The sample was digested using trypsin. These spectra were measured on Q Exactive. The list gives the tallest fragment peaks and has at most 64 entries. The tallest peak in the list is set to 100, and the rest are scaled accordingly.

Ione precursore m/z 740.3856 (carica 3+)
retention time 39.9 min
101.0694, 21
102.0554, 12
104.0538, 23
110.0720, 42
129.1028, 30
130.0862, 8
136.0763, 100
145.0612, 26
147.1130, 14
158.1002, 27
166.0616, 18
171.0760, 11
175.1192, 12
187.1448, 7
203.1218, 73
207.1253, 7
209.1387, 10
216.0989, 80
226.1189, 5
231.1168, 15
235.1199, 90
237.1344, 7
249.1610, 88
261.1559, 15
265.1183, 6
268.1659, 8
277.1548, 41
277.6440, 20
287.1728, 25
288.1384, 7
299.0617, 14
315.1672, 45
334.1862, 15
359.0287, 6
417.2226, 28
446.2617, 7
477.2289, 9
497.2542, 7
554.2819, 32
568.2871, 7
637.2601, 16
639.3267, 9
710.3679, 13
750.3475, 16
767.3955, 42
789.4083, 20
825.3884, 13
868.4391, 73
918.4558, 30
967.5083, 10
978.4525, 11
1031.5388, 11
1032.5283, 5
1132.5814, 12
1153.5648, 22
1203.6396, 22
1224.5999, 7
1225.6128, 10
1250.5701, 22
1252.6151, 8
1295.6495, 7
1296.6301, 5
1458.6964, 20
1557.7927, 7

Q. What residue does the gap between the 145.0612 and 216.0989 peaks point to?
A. The difference is 71.0377, which corresponds to alanine (A), residue mass 71.0371.

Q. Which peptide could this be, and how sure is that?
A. SGAVIPHVYAAGEVTGGVHGANR, confident

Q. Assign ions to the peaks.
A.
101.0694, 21 ?
102.0554, 12 E immonium
104.0538, 23 ?
110.0720, 42 H immonium
129.1028, 30 ?
130.0862, 8 ?
136.0763, 100 Y immonium
145.0612, 26 b2
147.1130, 14 ?
158.1002, 27 ?
166.0616, 18 ?
171.0760, 11 ?
175.1192, 12 y1
187.1448, 7 ?
203.1218, 73 ?
207.1253, 7 int PH-CO
209.1387, 10 int HV-CO
216.0989, 80 b3
226.1189, 5 ?
231.1168, 15 ?
235.1199, 90 int PH
237.1344, 7 int HV
249.1610, 88 ?
261.1559, 15 ?
265.1183, 6 ?
268.1659, 8 ?
277.1548, 41 ?
277.6440, 20 y5 2+
287.1728, 25 a4
288.1384, 7 ?
299.0617, 14 ?
315.1672, 45 b4
334.1862, 15 int PHV
359.0287, 6 ?
417.2226, 28 y4
446.2617, 7 ?
477.2289, 9 ?
497.2542, 7 int PHVY
554.2819, 32 y5
568.2871, 7 y12-H2O 2+
637.2601, 16 ?
639.3267, 9 y14-H2O 2+
710.3679, 13 y7
750.3475, 16 ?
767.3955, 42 y8
789.4083, 20 ?
825.3884, 13 ?
868.4391, 73 y9
918.4558, 30 ?
967.5083, 10 y10
978.4525, 11 ?
1031.5388, 11 ?
1032.5283, 5 ?
1132.5814, 12 ?
1153.5648, 22 y12
1203.6396, 22 ?
1224.5999, 7 y13
1225.6128, 10 y13 isotope
1250.5701, 22 ?
1252.6151, 8 ?
1295.6495, 7 y14
1296.6301, 5 ?
1458.6964, 20 y15
1557.7927, 7 y16
Probable co-eluting peptide: YLATLETNQAEVK, charge 2, m/z 740.39; its peaks: 147.1130 = y1, 277.1548 = b2, 446.2617 = y4, 789.4083 = y7, 918.4558 = y8, 1031.5388 = y9, 1132.5814 = y10